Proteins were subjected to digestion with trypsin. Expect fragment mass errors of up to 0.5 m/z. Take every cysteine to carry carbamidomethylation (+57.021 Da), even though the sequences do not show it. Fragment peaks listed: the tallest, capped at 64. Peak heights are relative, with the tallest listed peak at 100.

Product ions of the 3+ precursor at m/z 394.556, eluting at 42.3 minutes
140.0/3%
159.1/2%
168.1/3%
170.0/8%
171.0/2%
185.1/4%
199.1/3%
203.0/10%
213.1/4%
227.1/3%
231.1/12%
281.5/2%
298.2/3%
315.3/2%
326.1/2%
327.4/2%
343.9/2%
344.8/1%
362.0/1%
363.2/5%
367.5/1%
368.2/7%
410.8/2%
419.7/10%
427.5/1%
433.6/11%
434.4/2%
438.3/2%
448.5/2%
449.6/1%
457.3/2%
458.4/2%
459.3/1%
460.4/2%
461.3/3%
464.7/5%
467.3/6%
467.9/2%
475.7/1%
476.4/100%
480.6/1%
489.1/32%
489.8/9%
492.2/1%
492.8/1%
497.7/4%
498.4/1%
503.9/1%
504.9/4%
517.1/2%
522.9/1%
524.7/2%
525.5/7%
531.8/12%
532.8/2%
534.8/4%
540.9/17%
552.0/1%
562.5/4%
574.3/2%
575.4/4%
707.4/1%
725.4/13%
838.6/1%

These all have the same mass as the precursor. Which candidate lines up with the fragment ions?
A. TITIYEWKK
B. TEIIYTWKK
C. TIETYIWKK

Option B: TEIIYTWKK. How many b and y ions match? 4 for A, 12 for B and 7 for C.

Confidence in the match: very high, 99%
Fragment matches:
y7++: 476.4
y8++: 540.9
y5: 725.4
y8-H2O++: 531.8
b2: 231.1
a2: 203.0
y6++: 419.7
y5++: 363.2
y4: 562.5
b2-H2O: 213.1
y3: 461.3